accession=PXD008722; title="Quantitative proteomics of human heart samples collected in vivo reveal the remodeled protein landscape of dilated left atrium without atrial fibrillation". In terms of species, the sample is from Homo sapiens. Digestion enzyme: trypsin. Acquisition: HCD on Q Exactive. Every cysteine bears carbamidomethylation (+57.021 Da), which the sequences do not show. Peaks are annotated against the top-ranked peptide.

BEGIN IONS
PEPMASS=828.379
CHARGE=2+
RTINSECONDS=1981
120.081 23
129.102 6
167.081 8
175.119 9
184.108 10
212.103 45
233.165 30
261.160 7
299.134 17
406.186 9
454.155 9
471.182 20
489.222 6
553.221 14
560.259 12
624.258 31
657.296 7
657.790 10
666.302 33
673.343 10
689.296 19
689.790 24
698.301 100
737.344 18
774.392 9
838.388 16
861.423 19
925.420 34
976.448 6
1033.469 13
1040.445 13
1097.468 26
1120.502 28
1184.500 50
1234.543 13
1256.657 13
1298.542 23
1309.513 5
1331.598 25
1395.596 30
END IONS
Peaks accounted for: {"175.119": "y1", "406.186": "y3", "553.221": "y4", "624.258": "y5", "737.344": "y6", "838.388": "y7", "925.420": "y8", "1040.445": "y9", "1097.468": "y10", "1184.500": "y11", "1298.542": "y12", "1395.596": "y13", "698.301": "y13²⁺", "261.160": "b2", "489.222": "y4-CH4SO", "560.259": "y5-CH4SO", "673.343": "y6-CH4SO", "774.392": "y7-CH4SO", "861.423": "y8-CH4SO", "976.448": "y9-CH4SO", "1033.469": "y10-CH4SO", "1120.502": "y11-CH4SO", "1234.543": "y12-CH4SO", "1331.598": "y13-CH4SO", "666.302": "y13-CH4SO²⁺", "689.296": "y13-H2O²⁺", "689.790": "y13-NH3²⁺", "233.165": "a2", "184.108": "internal PN-CO", "212.103": "internal PN", "299.134": "internal PNS", "471.182": "internal PNSGD", "120.081": "imm. F"}
Best match: FLPNSGDSTLAM[Oxidation]CAR
Confidence in the match: almost certain, 99%
Competing matches: nothing close
Intensity explained: 93%
Backbone bonds with an ion: 12 of 14
Source protein: DDB1- and CUL4-associated factor 8 (DCAF8, Q5TAQ9)
Protein positions: 244-258
Order taken from the database: F1-L2, C13-A14